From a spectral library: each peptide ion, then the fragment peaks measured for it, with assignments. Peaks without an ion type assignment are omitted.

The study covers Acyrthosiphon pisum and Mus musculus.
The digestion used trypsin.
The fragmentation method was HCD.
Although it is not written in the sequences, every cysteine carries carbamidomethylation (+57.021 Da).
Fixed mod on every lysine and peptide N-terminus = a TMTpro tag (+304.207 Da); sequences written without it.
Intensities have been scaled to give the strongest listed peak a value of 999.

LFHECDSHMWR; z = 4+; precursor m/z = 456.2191
110.071	999	imm. H
120.081	280	imm. F
159.092	43	imm. W
175.119	172	y1
225.098	56	internal SH
305.215	124	tag ion
315.153	101	y4(2+)
344.172	43	y2-17
351.717	66	b3(2+)
358.669	69	y5(2+)
361.198	148	y2
390.304	62	a1
416.238	48	b4(2+)
418.299	250	b1
492.239	325	y3
551.713	47	y8-18(2+)
553.766	78	b6(2+)
565.367	253	b2
629.248	44	y9(2+)
629.297	62	y4
716.330	77	y5
831.357	58	y6
991.387	69	y7
1120.431	59	y8
Est. probability: 0.99

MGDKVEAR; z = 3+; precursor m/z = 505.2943
158.092	186	y1-17
175.119	728	y1
246.156	999	y2
305.215	325	tag ion
453.789	265	y5(2+)
520.807	346	b4(2+)
570.341	195	b5(2+)
608.304	271	b3
634.862	405	b6(2+)
Est. probability: 0.99